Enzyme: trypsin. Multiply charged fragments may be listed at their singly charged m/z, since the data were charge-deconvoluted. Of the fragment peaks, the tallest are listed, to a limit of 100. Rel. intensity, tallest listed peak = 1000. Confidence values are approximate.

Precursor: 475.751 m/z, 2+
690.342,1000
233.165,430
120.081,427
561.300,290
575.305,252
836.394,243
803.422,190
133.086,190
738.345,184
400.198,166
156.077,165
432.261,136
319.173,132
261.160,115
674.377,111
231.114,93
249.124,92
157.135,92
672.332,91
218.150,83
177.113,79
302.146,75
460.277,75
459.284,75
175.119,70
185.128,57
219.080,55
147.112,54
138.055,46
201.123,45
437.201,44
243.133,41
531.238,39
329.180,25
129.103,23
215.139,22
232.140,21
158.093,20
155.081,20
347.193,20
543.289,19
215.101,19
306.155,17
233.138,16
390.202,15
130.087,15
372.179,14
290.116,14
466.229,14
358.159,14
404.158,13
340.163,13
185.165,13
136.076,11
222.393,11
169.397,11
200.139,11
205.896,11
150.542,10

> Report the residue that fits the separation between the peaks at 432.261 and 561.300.
A residue mass of 129.043, that of glutamate (E), matches the observed gap of 129.039.

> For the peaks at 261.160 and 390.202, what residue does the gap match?
The gap comes to 129.042. The residue that fits is glutamate (E), residue mass 129.043.

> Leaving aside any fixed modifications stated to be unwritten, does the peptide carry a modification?
No modifications to list.

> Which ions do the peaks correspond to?
175.12 [y1+ +R] | 232.14 [y2+ +G] | 319.17 [y3+ +S] | 432.26 [y4+ +I] | 561.30 [y5+ +E] | 690.34 [y6+ +E] | 803.42 [y7+ +L] | 261.16 [b2+ +FL] | 390.20 [b3+ +E] | 158.09 [y1-NH3+] | 302.15 [y3-NH3+] | 543.29 [y5-H2O+] | 672.33 [y6-H2O+] | 233.17 [a2+] | 201.12 [int IS] | 215.14 [int LE-CO] | 243.13 [int LE] | 372.18 [int LEE] | 120.08 [imm(F)]

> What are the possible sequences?
FLEEISGR (0.99)